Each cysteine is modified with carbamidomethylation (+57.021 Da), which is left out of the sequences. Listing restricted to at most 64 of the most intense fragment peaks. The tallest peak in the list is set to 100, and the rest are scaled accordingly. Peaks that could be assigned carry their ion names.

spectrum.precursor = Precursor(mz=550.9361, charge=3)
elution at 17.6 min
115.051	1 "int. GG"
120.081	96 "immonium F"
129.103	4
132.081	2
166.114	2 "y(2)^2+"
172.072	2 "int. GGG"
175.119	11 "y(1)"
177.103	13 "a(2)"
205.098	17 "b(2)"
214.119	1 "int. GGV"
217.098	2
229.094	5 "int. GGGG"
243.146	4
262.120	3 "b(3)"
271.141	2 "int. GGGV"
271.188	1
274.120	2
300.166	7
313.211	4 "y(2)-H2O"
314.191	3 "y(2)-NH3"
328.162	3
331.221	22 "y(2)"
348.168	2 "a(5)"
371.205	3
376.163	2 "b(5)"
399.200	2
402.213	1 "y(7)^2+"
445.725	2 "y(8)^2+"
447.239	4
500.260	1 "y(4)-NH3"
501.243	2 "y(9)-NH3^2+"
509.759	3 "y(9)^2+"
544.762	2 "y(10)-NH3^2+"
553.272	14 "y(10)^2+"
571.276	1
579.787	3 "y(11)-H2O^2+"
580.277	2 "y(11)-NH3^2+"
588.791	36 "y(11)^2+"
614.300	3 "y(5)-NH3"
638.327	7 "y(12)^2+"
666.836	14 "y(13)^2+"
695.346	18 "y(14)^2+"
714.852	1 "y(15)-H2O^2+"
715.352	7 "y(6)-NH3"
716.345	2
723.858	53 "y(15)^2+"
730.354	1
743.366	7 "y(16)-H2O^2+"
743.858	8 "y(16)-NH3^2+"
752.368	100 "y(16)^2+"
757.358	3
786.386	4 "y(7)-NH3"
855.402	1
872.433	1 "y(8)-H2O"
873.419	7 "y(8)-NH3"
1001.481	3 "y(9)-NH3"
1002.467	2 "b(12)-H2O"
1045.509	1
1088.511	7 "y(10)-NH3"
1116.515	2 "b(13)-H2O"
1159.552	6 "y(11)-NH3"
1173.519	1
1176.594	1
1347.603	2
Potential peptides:
1. FGGGGVASQSATNADRR 99%
Modifications: none
Molecular formula: C66H107N25O25
Calculated mass: 1649.7870 Da
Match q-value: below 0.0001
Stretches of unproven order: A11-D15

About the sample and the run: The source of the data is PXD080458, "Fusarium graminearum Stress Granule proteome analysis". Source species: Fusarium graminearum. Recorded for this sample: extract: stress granule-enriched fraction. Peptides were generated by digestion with trypsin. Data acquired on Q Exactive.